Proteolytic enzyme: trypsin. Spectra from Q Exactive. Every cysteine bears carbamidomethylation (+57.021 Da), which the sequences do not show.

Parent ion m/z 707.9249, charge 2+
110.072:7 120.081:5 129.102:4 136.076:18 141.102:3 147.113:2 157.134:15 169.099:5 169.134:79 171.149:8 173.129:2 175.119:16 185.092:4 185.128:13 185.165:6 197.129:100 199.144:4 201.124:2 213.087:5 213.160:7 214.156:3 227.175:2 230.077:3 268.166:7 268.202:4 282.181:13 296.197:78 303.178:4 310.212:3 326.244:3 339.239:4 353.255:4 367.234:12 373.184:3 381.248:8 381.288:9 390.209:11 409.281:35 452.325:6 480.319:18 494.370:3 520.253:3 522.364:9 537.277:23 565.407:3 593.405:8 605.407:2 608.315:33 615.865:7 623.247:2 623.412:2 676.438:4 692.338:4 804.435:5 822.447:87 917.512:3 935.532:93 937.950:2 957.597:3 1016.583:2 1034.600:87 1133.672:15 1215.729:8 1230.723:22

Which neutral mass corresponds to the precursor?
Mass (neutral) 1413.835 Da, computed as (m/z − 1.00728) × 2.

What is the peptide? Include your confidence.
IAPVVILTAFSQR
Probability: 99%
Competing matches: none close

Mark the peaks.
175.119 → y1
303.178 → y2
390.209 → y3
537.277 → y4
608.315 → y5
822.447 → y7
935.532 → y8
1034.600 → y9
1133.672 → y10
1230.723 → y11
615.865 → y11²⁺
185.128 → b2
282.181 → b3
381.248 → b4
480.319 → b5
593.405 → b6
373.184 → y3-NH3
520.253 → y4-NH3
692.338 → y6-NH3
804.435 → y7-H2O
917.512 → y8-H2O
1016.583 → y9-H2O
157.134 → a2
353.255 → a4
452.325 → a5
565.407 → a6
169.134 → int(PV-CO)
171.149 → int(VV-CO)
185.165 → int(VI-CO)
197.129 → int(PV)
199.144 → int(VV)
213.160 → int(VI)
227.175 → int(IL)
268.166 → int(APV)
296.197 → int(PVV)
326.244 → int(VIL)
367.234 → int(APVV)
409.281 → int(PVVI)
522.364 → int(PVVIL)
623.412 → int(PVVILT)
120.081 → Imm-F

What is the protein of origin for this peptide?
Transcriptional regulatory protein PdtaR (FRAAL4619, Q0RGX5), residues 80 to 92.

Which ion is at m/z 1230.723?
The ion y11 gives the peak at m/z 1230.723; it corresponds to the last 11 residues (PVVILTAFSQR), charge 1+.